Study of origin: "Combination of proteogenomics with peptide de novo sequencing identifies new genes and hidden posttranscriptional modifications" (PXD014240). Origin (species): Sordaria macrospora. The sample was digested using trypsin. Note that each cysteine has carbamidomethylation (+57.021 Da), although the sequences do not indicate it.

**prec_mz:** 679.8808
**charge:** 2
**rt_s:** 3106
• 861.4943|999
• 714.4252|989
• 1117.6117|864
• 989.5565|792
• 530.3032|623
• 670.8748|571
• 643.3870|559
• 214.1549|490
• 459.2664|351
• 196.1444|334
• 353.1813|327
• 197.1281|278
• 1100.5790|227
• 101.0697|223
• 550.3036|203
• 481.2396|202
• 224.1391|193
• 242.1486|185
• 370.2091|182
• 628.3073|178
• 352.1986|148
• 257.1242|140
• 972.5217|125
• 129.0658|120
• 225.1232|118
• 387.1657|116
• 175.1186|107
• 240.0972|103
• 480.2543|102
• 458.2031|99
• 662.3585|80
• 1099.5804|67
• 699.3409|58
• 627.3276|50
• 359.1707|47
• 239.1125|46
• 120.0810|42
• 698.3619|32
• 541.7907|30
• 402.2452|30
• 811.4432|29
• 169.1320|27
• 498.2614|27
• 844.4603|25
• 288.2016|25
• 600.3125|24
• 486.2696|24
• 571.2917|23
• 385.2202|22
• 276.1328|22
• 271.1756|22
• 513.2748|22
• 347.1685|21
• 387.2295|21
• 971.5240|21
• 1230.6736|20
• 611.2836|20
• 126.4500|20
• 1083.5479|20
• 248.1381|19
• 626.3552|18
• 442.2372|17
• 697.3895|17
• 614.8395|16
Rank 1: QIQQFALAGNLR
Reliability: 99%
Mods: none | Chemical formula: C60H99N19O17 | Mass error: +0.3 ppm | Intensity explained: 85% | Bond coverage: 11 of 11 | Source protein: Presequence protease, mitochondrial (SMACR_03968, A0A8S9A362) | Precursor neutral mass: 1357.747 Da | Stretches of unproven order: none
Ions assigned: 101.0697 -> a_1, 120.0810 -> F immonium, 129.0658 -> internal AG, 175.1186 -> y_1, 214.1549 -> a_2, 224.1391 -> b_2-H2O, 225.1232 -> b_2-NH3, 242.1486 -> b_2, 248.1381 -> internal QF-CO, 257.1242 -> internal QQ, 271.1756 -> y_2-NH3, 276.1328 -> internal QF, 288.2016 -> y_2, 347.1685 -> internal QFA, 352.1986 -> b_3-H2O, 353.1813 -> b_3-NH3, 370.2091 -> b_3, 385.2202 -> y_3-NH3, 402.2452 -> y_3, 442.2372 -> y_4-NH3, 459.2664 -> y_4, 480.2543 -> b_4-H2O, 481.2396 -> b_4-NH3, 498.2614 -> b_4, 513.2748 -> y_5-NH3, 530.3032 -> y_5, 626.3552 -> y_6-NH3, 627.3276 -> b_5-H2O, 628.3073 -> b_5-NH3, 643.3870 -> y_6, 670.8748 -> precursor-H2O²⁺, 697.3895 -> y_7-NH3, 698.3619 -> b_6-H2O, 699.3409 -> b_6-NH3, 714.4252 -> y_7, 811.4432 -> b_7-H2O, 844.4603 -> y_8-NH3, 861.4943 -> y_8, 972.5217 -> y_9-NH3, 989.5565 -> y_9, 1100.5790 -> y_10-NH3, 1117.6117 -> y_10, 1230.6736 -> y_11